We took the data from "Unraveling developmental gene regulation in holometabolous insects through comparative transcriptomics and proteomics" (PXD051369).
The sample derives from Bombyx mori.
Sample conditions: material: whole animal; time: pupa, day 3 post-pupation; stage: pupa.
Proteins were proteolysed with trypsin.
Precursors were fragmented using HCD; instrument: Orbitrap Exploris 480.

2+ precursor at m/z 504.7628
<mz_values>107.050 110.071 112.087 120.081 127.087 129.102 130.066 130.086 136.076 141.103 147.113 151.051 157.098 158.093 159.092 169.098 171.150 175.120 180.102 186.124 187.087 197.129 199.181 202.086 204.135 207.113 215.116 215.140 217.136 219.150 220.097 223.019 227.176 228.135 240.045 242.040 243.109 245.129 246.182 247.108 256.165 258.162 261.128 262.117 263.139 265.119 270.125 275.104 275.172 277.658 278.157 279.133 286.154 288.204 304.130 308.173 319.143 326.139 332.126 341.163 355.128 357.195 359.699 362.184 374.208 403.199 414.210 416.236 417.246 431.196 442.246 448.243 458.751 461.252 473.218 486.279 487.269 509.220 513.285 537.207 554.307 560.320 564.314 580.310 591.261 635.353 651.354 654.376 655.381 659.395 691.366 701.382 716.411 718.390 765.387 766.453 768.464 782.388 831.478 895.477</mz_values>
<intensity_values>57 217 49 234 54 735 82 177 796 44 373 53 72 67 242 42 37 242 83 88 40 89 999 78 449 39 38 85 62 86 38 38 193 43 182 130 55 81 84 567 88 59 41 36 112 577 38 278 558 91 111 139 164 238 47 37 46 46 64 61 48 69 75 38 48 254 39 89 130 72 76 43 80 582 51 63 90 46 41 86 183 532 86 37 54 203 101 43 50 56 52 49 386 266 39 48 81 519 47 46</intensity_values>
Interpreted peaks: [(147.113, "y1 +K"), (204.135, "y2 +G"), (275.172, "y3 +A"), (461.252, "y4 +W"), (560.320, "y5 +V"), (659.395, "y6 +V"), (716.411, "y7 +G"), (129.102, "y1-H2O"), (130.086, "y1-NH3"), (186.124, "y2-H2O"), (275.104, "b2-H2O"), (332.126, "b3-H2O"), (431.196, "b4-H2O"), (265.119, "a2"), (256.165, "internal GVV"), (357.195, "internal VWA"), (442.246, "internal GVVW"), (136.076, "Y immonium"), (159.092, "W immonium")]
Candidate: EYGVVWAGK
Probability correct: 99%
Could also be: none found
Modifications: none; Monoisotopic mass: 1007.5076 Da; Error: +3.4 ppm; Source protein: Staphylococcal nuclease domain-containing protein 1 (Tudor-SN, D9N4J4); Species: Bombyx mori; Precursor neutral mass: 1007.511 Da; Stretches of unproven order: E1-Y2
Probably mixed in: LIM[Oxidation]AGNFVK, 2+, precursor 504.78. Ions: b2 227.176, y2 246.182, y5 564.314, y6 635.353, y7 782.388, y8 895.477